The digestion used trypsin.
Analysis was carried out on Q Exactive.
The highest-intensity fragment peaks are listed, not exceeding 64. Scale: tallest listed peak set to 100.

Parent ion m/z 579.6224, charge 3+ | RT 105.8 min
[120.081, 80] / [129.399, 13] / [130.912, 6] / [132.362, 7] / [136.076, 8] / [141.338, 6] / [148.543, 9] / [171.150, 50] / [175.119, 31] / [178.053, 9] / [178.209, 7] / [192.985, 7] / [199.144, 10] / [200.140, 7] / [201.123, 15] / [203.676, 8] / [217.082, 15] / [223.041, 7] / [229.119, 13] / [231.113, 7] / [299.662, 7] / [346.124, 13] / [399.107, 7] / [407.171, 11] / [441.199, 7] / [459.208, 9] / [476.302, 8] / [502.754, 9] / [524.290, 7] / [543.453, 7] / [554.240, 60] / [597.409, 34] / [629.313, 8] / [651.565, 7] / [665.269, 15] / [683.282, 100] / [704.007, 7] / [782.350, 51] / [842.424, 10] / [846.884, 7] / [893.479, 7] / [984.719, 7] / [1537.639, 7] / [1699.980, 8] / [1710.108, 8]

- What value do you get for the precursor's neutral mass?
  The calculation (m/z − 1.00728) × 3 returns 1735.845 Da.

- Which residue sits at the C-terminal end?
  R, arginine.

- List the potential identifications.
  VVTDELANLVEFCER (prob. 99%)

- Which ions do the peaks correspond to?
  683.28 y5, 120.08 imm. F, 554.24 y4, 782.35 y6, 171.15 a2, 175.12 y1, 217.08 int(TD), 201.12 int(VT), 665.27 y5-H2O, 229.12 int(VE), 346.12 int(TDE), 407.17 y3, 199.14 b2, 842.42 b8, 459.21 int(TDEL)

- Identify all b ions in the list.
  b2 and b8.

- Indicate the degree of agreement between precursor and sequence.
  Calc. m/z 579.6223, error +0.2 ppm.